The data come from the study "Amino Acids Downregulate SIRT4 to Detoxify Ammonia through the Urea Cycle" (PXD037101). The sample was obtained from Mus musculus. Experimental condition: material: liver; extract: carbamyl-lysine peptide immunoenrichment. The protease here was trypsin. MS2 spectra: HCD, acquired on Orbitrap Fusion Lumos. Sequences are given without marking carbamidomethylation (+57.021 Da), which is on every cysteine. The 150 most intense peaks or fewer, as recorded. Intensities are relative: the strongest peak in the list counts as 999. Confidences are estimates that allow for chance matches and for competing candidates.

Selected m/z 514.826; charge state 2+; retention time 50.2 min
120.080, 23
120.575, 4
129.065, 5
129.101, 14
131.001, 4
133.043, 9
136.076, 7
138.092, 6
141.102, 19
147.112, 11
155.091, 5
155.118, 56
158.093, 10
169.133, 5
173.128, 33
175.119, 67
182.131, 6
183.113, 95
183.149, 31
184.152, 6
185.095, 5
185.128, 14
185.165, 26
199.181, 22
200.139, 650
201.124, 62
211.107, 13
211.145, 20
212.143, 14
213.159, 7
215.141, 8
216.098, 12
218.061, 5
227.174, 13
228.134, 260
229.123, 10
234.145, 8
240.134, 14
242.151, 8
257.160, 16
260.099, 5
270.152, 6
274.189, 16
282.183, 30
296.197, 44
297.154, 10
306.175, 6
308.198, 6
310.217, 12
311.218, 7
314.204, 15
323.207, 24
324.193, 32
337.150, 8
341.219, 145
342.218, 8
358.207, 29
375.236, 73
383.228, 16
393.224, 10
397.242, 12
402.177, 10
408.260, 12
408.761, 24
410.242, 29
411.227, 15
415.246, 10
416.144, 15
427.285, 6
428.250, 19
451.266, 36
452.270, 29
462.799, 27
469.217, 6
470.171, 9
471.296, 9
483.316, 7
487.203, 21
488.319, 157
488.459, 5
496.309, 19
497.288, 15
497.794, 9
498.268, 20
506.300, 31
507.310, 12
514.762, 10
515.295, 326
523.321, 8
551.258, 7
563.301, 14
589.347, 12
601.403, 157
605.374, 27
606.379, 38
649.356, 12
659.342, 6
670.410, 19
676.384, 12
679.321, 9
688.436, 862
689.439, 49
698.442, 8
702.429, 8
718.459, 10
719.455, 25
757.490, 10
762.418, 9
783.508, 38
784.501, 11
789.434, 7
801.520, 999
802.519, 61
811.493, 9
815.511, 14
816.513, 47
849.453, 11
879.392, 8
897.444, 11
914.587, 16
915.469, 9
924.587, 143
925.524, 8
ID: NLLSLITVR
Confidence: 0.99
Formula: C46H85N13O13
Theoretical neutral mass: 1027.6390 Da
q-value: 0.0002
Protein: Sodium-dependent phosphate transport protein 3 (Slc17a2, Q5SZA1)
Residues the ladder does not order: N1-L2
Assignments: y1-17 (158.093); internal-LS-28 (173.128); y1 (175.119); internal-LS-18 (183.113); internal-LL-28 (199.181); a2 (200.139); internal-LS (201.124); b2-17 (211.107); internal-IT (215.141); internal-LL (227.174); b2 (228.134); y2-17 (257.160); y2 (274.189); b3-18 (323.207); b3-17 (324.193); b3 (341.219); y3-17 (358.207); y3 (375.236); b4-18 (410.242); b4-17 (411.227); b4 (428.250); y4-17 (471.296); y4 (488.319); b5-18 (523.321); y5 (601.403); y6 (688.436); y6 13C (689.439); y7-18 (783.508); y7 (801.520); y7 13C (802.519)